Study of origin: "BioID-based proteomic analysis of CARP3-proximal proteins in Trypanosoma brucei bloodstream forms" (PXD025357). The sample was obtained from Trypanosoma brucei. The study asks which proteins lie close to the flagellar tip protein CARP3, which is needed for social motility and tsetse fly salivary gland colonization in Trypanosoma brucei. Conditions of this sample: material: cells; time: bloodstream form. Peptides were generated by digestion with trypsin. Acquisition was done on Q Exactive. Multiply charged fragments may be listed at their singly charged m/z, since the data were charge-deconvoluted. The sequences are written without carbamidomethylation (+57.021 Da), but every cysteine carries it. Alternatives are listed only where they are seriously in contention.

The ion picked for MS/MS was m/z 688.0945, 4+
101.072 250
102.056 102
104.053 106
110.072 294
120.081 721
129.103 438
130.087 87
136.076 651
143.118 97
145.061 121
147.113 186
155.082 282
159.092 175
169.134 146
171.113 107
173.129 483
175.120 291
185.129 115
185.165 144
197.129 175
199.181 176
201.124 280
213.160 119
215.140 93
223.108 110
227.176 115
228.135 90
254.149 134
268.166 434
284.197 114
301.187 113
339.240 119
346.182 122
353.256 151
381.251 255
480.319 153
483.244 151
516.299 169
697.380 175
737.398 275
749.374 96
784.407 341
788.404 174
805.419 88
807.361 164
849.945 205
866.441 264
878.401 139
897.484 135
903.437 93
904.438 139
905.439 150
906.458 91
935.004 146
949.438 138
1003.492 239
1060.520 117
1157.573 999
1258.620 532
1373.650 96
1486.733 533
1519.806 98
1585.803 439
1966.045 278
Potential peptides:
1) SGSYTLLRPQDYINEDLSTLHGNR - 90%
Precursor error: +0.8 ppm; Explained intensity: 19%; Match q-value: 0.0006; Source protein: Trafficking protein particle complex subunit 11 domain-containing protein (Tb08.28L1.660, Q57YW4); Measured neutral mass: 2748.349 Da
Annotated peaks: 175.120 y1, 346.182 y3, 483.244 y4, 697.380 y6, 784.407 y7, 897.484 y8, 145.061 b2, 101.072 imm. Q, 102.056 imm. E, 110.072 imm. H, 136.076 imm. Y